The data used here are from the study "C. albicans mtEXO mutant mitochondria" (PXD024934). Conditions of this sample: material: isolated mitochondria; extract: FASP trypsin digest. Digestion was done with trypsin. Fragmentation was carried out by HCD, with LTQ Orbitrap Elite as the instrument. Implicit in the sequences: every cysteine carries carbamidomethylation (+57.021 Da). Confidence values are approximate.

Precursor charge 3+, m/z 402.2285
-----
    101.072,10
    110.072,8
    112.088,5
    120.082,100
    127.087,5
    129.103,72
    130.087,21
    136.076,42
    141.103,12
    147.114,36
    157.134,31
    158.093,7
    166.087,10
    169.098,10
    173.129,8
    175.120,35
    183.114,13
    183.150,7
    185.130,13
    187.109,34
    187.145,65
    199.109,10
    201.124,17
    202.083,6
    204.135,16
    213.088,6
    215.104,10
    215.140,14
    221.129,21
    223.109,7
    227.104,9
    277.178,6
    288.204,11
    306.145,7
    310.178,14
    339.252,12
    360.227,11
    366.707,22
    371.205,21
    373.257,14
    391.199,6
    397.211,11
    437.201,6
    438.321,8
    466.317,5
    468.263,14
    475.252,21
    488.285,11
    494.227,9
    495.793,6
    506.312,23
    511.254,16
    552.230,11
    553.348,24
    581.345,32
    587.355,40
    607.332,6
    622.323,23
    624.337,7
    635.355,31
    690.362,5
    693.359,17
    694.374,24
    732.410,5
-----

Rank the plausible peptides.
DVRPILNSYK
Confidence: near certain

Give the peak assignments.
112.09 -> imm(R-NH3), 129.10 -> y1-H2O, 130.09 -> y1-NH3, 136.08 -> imm(Y), 147.11 -> y1, 187.11 -> a2, 199.11 -> y3²⁺, 215.10 -> b2, 310.18 -> y2, 371.21 -> b3, 397.21 -> y3, 466.32 -> internal VRPI, 468.26 -> b4, 494.23 -> y4-NH3, 495.79 -> y8²⁺, 511.25 -> y4, 553.35 -> a5, 581.35 -> b5, 624.34 -> y5

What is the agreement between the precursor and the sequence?
That is an error of +2.1 ppm, since the calculated m/z is 402.2277.